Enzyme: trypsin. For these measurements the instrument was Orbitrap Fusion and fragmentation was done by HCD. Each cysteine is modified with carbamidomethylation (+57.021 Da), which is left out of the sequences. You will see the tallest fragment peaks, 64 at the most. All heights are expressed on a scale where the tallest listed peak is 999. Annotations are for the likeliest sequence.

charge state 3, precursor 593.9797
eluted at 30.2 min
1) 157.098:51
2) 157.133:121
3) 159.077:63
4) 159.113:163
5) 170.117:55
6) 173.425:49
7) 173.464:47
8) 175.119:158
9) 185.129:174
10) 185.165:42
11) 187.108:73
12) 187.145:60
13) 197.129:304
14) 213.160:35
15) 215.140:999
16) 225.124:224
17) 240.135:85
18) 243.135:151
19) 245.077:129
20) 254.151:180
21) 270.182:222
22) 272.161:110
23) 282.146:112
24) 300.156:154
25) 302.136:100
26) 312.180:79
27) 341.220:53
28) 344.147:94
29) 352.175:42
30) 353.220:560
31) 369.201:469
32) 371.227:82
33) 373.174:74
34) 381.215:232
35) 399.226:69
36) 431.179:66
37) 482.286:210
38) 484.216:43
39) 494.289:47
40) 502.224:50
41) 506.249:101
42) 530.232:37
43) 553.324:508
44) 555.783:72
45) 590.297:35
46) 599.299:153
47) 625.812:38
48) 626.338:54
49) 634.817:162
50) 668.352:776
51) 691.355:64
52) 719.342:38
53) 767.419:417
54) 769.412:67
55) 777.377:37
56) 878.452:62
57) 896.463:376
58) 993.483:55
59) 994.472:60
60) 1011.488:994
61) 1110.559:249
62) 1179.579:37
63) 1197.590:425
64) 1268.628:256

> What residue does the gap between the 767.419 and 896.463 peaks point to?
A residue mass of 129.043, that of glutamate (E), matches the observed gap of 129.044.

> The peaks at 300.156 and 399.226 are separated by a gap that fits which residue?
The residue mass of valine (V) is 99.068, which matches the gap of 99.070.

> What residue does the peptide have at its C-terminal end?
The residue is arginine (R).

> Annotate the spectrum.
  175.119 y1 +R
  312.180 y2 +H
  369.201 y3 +G
  482.286 y4 +I
  553.324 y5 +A
  668.352 y6 +D
  767.419 y7 +V
  896.463 y8 +E
  1011.488 y9 +D
  506.249 y9++
  1110.559 y10 +V
  555.783 y10++
  1197.590 y11 +S
  599.299 y11++
  1268.628 y12 +A
  634.817 y12++
  691.355 y13++ +I
  769.412 y15++ +GV
  243.135 b2 +EI
  300.156 b3 +G
  399.226 b4 +V
  352.175 y3-NH3
  878.452 y8-H2O
  993.483 y9-H2O
  994.472 y9-NH3
  1179.579 y11-H2O
  590.297 y11-H2O++
  625.812 y12-H2O++
  225.124 b2-H2O
  282.146 b3-H2O
  381.215 b4-H2O
  215.140 a2
  272.161 a3
  157.098 internal GV
  157.133 internal IA-CO
  159.077 internal AS
  159.113 internal SV-CO
  185.129 internal IA
  185.165 internal VI-CO
  187.108 internal SV
  213.160 internal VI
  245.077 internal DE
  270.182 internal IGV
  302.136 internal SVD
  341.220 internal GVIA
  344.147 internal VDE
  373.174 internal ASVD
  431.179 internal SVDE

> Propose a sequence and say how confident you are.
EIGVIASVDEVDAIGHR
Match probability: 0.99
Not ruled out: none found